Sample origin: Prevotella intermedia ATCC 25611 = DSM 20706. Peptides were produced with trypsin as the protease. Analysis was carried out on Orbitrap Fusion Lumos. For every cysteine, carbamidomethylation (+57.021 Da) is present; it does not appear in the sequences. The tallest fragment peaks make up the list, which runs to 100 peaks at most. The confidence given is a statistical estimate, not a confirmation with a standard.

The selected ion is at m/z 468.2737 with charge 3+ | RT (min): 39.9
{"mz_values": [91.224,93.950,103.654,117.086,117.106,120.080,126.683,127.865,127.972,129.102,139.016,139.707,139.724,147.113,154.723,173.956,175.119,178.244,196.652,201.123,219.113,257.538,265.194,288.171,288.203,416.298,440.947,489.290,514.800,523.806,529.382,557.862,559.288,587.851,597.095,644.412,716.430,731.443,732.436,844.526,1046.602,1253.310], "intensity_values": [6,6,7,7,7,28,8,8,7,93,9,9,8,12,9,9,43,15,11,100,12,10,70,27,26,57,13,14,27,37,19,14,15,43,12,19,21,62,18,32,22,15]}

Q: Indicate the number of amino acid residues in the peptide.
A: A total of 11 residues.

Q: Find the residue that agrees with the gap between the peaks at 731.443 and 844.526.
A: A gap of 113.083 fits leucine or isoleucine (L/I), residue mass 113.084.

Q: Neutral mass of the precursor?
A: First m/z − 1.00728, then × 3: 1401.799 Da.

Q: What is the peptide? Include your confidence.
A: DIKW[Oxidation]LSDLKLR (prob. 90%)

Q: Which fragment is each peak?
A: y1 at 175.119, a2 at 201.123, y4++ at 265.194, y2 at 288.203, y3 at 416.298, y8-H2O++ at 514.800, y8++ at 523.806, y4 at 529.382, b4 at 559.288, y9++ at 587.851, y5 at 644.412, y6 at 731.443, y7 at 844.526, y8 at 1046.602

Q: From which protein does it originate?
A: SusC/RagA family protein (CTM58_09530, A0A2M8TWG0), residues 643 to 653 (shared; other genes: 13).